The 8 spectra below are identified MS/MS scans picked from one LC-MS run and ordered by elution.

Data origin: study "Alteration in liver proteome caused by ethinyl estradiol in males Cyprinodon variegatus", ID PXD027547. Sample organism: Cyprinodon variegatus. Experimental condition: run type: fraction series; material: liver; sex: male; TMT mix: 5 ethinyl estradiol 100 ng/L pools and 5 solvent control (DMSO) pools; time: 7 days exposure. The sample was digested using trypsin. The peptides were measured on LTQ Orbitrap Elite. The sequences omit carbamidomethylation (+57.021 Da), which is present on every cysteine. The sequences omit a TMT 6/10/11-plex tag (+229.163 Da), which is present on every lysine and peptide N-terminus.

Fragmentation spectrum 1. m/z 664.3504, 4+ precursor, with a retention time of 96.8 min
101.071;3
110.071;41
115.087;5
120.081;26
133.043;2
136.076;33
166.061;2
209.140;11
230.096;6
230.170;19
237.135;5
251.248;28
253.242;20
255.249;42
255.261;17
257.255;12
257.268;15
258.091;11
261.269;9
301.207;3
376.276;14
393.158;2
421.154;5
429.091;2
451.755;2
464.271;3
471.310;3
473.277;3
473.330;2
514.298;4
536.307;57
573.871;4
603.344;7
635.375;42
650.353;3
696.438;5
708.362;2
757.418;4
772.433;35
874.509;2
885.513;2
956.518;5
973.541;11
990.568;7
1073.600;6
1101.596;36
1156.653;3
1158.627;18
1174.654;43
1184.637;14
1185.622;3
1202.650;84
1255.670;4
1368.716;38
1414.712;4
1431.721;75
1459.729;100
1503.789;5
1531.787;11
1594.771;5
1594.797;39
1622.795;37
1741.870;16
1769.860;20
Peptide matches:
1. AYRPGQAQTPCYFIHVCK	99%
Protein match: Glycine N-methyltransferase (A0A3Q2CRK8); Neutral mass: 2653.372 Da
Explained peaks: 101.071 Q immonium; 110.071 H immonium; 120.081 F immonium; 133.043 C(cam) immonium; 136.076 Y immonium; 209.140 internal HV-CO; 230.096 internal PC-CO; 230.170 tag ion; 237.135 internal HV; 258.091 internal PC; 301.207 b1; 376.276 y1; 421.154 internal PCY; 451.755 b6^2; 464.271 b2; 536.307 y2; 603.344 b3-NH3; 635.375 y3; 650.353 b10^2; 757.418 b5-NH3; 772.433 y4; 885.513 y5; 956.518 b7-NH3; 973.541 b7; 1073.600 a8; 1101.596 b8; 1174.654 a9; 1184.637 b9-H2O; 1185.622 b9-NH3; 1202.650 b9; 1459.729 b11; 1594.797 a12; 1622.795 b12; 1741.870 a13; 1769.860 b13

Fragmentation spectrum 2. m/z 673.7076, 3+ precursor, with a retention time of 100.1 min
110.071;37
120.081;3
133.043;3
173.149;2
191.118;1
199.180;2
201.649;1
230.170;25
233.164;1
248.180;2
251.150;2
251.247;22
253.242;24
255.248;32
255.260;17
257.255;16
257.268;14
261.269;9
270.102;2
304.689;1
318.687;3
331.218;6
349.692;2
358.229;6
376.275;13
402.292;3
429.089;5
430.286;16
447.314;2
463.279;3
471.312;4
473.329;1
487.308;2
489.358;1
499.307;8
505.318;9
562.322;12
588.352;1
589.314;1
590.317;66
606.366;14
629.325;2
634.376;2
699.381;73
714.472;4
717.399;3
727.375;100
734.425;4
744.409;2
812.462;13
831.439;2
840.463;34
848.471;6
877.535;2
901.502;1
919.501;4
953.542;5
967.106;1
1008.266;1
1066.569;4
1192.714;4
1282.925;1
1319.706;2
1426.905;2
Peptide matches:
1. TVCHLLFANQTEK	99%
Protein match: NADH-cytochrome b5 reductase (A0A3Q2D5K5); Neutral mass: 2018.101 Da
Explained peaks: 110.071 H immonium; 120.081 F immonium; 133.043 C(cam) immonium; 230.170 tag ion; 251.150 internal HL; 331.218 b1; 376.275 y1; 402.292 a2; 430.286 b2; 487.308 y2-H2O; 505.318 y2; 562.322 a3; 588.352 y3-H2O; 590.317 b3; 606.366 y3; 699.381 a4; 717.399 y4-NH3; 727.375 b4; 734.425 y4; 812.462 a5; 831.439 y5-NH3; 840.463 b5; 848.471 y5; 901.502 y6-H2O; 919.501 y6; 953.542 b6; 1066.569 y7

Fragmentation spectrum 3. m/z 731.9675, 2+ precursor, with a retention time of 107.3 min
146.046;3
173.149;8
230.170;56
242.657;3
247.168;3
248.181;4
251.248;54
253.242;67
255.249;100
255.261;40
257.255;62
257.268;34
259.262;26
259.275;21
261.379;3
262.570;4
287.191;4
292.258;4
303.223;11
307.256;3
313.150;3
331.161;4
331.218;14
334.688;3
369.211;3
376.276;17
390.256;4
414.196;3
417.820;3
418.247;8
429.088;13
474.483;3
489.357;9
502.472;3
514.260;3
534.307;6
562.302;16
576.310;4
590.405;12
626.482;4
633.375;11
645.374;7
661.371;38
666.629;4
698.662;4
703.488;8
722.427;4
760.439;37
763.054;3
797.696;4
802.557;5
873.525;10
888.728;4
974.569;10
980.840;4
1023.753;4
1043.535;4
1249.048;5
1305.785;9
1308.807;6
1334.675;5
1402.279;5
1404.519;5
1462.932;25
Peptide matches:
1. TSGSVVITLK	99%
Protein match: Signal recognition particle 14 kDa protein (A0A3Q2E4M4); Neutral mass: 1461.920 Da
Explained peaks: 230.170 tag ion; 303.223 a1; 331.161 internal SGSV; 331.218 b1; 376.276 y1; 390.256 a2; 418.247 b2; 489.357 y2; 534.307 a4; 562.302 b4; 590.405 y3; 633.375 a5; 661.371 b5; 703.488 y4; 760.439 b6; 802.557 y5; 873.525 b7; 974.569 b8

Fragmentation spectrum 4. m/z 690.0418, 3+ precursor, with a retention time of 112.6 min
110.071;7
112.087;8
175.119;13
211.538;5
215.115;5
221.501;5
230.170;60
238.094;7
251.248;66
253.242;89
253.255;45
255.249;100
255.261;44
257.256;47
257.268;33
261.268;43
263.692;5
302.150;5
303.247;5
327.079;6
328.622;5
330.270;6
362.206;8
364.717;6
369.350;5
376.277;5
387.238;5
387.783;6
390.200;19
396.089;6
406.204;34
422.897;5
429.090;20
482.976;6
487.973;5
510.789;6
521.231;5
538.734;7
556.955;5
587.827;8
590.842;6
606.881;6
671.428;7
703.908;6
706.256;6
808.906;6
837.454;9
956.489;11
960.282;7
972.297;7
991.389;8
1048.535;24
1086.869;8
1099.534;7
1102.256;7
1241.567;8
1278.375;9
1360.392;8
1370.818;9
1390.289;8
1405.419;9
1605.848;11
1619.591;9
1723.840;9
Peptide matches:
1. CICKPGFLLDSSGR	90%
Protein match: Fibrillin-1 (A0A3Q2E0A0); Neutral mass: 2067.104 Da
Explained peaks: 112.087 R-NH3 immonium; 175.119 y1; 215.115 y2-NH3; 230.170 tag ion; 362.206 a1; 390.200 b1; 406.204 y4; 510.789 b4^2; 521.231 y5; 587.827 b6^2; 1048.535 y10

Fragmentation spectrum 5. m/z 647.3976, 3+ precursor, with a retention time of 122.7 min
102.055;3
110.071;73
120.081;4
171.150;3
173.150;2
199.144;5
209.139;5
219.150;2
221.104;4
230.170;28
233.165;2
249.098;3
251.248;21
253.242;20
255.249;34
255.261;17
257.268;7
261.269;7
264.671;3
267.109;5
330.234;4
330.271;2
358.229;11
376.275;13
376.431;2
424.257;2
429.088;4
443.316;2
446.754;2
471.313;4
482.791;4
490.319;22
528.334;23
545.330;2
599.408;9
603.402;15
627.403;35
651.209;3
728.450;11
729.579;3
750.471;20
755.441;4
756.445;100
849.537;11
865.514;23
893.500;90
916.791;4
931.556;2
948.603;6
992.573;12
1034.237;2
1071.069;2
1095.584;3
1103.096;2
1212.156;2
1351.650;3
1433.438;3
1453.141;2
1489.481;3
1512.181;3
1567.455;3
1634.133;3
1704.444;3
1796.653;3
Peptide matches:
1. QIGVEHVVVFINK	99%
Neutral mass: 1939.171 Da
Explained peaks: 102.055 E immonium; 110.071 H immonium; 120.081 F immonium; 171.150 internal VV-CO; 199.144 internal VV; 230.170 tag ion; 249.098 internal EH-H2O; 267.109 internal EH; 330.234 a1; 358.229 b1; 376.275 y1; 443.316 a2; 471.313 b2; 490.319 y2; 528.334 b3; 599.408 a4; 603.402 y3; 627.403 b4; 728.450 a5; 750.471 y4; 756.445 b5; 849.537 y5; 865.514 a6; 893.500 b6; 948.603 y6; 992.573 b7

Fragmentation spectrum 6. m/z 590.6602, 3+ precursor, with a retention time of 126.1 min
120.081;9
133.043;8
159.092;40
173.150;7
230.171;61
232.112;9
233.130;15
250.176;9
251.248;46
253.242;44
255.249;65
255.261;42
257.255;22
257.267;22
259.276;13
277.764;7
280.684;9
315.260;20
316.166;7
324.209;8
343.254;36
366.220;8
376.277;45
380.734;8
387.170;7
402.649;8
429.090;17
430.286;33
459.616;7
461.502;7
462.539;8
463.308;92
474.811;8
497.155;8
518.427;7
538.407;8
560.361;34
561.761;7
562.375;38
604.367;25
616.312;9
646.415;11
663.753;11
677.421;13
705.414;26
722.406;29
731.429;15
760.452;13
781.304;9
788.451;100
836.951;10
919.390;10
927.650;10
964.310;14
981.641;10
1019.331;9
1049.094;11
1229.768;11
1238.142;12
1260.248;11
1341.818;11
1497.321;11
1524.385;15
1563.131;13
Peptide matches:
1. ISPFGGPYCVSK	99%
Protein match: Dehydrogenase/reductase (SDR family) member 9 (A0A3Q2DN16); Neutral mass: 1768.959 Da
Explained peaks: 120.081 F immonium; 133.043 C(cam) immonium; 230.171 tag ion; 315.260 a1; 343.254 b1; 376.277 y1; 430.286 b2; 463.308 y2; 562.375 y3; 722.406 y4; 731.429 b5; 760.452 a6; 788.451 b6

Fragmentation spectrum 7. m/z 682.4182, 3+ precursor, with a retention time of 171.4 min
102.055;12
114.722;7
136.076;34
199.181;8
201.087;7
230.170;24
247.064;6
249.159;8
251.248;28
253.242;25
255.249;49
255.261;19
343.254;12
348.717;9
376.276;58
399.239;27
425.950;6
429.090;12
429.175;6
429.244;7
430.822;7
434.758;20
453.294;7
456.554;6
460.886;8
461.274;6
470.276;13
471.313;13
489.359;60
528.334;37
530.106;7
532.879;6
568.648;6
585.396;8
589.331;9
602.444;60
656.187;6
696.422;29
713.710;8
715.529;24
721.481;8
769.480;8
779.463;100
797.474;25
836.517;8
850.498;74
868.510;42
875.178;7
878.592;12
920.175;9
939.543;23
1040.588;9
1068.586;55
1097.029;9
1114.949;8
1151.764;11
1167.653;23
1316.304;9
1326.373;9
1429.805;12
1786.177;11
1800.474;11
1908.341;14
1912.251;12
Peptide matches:
1. LQGPATAAEVYLILK	99%
Protein match: Glycerol-3-phosphate dehydrogenase [NAD(+)] (A0A3Q2EBD1); Neutral mass: 2044.233 Da
Explained peaks: 102.055 E immonium; 136.076 Y immonium; 201.087 internal AE; 230.170 tag ion; 343.254 b1; 376.276 y1; 471.313 b2; 489.359 y2; 528.334 b3; 602.444 y3; 696.422 b5; 715.529 y4; 769.480 a6; 779.463 b6-H2O; 797.474 b6; 850.498 b7-H2O; 868.510 b7; 878.592 y5; 939.543 b8; 1040.588 a9; 1068.586 b9; 1167.653 b10

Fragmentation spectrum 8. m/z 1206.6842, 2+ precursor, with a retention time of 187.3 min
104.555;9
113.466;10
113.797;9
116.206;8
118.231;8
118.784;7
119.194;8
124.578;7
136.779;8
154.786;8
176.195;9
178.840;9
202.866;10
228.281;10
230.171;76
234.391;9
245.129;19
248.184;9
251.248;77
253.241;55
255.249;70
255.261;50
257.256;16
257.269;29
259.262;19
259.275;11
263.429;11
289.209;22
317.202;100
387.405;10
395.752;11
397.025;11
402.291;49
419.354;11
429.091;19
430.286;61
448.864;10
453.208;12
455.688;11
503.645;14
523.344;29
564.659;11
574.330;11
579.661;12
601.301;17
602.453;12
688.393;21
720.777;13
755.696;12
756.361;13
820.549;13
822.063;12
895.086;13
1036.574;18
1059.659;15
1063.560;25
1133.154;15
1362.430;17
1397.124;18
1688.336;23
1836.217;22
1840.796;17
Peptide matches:
1. SIPGTGSAYPFIGDALLFK	90%
Protein match: Cytochrome P450 4V2 (A0A3Q2E6G6); Neutral mass: 2411.354 Da
Explained peaks: 230.171 tag ion; 289.209 a1; 317.202 b1; 402.291 a2; 430.286 b2; 523.344 y2; 601.301 internal PFIGDA; 820.549 y5; 1063.560 b9